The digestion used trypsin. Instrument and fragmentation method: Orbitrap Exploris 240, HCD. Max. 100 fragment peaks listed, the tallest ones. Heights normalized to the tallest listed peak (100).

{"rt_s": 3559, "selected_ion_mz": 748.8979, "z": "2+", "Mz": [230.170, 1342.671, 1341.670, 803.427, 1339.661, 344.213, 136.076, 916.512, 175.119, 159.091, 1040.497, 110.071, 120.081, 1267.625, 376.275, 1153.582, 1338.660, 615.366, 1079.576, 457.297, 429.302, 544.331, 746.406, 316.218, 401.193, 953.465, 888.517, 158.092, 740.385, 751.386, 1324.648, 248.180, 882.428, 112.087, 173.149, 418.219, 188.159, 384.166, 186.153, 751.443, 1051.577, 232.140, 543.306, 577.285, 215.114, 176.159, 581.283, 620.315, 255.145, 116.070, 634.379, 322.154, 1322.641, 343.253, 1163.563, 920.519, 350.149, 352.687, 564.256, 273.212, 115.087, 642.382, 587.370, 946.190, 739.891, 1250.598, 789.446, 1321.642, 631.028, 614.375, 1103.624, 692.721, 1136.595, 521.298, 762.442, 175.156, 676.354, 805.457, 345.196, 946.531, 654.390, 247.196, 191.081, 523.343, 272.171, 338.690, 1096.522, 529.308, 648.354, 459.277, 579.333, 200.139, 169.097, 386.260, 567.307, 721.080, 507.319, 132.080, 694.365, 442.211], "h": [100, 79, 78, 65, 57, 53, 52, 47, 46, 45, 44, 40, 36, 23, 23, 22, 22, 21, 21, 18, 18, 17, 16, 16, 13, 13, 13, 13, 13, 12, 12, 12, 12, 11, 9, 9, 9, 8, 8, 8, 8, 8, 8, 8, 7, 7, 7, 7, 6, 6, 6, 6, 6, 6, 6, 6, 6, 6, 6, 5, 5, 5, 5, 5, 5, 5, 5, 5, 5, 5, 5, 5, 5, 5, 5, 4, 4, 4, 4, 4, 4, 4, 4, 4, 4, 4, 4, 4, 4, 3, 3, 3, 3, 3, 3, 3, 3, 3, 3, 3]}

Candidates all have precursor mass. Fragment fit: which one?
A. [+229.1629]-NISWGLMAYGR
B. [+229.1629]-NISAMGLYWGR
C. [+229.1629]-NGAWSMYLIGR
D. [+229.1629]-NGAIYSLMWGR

B ([+229.1629]-NISAMGLYWGR). Matched b and y fragment ions: 9 for A, 18 for B, 5 for C and 7 for D.

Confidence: almost certain
Peaks accounted for: y1 (175.12), y2 (232.14), y3 (418.22), y4 (581.28), y5 (694.37), y6 (751.39), y7 (882.43), y8 (953.47), y9 (1040.50), y10 (1153.58), b1 (344.21), b2 (457.30), b3 (544.33), b4 (615.37), b5 (746.41), b6 (803.43), b7 (916.51), b8 (1079.58), y1-NH3 (158.09), y2-NH3 (215.11), y3-NH3 (401.19), y4-NH3 (564.26), a1 (316.22), a2 (429.30), a4 (587.37), a7 (888.52), a8 (1051.58), prec-H2O++ (739.89), prec-NH3++ (740.39), internal YW-CO (322.15), internal YW (350.15), immonium R-NH3 (112.09), immonium Y (136.08), immonium W (159.09), whole tag (230.17)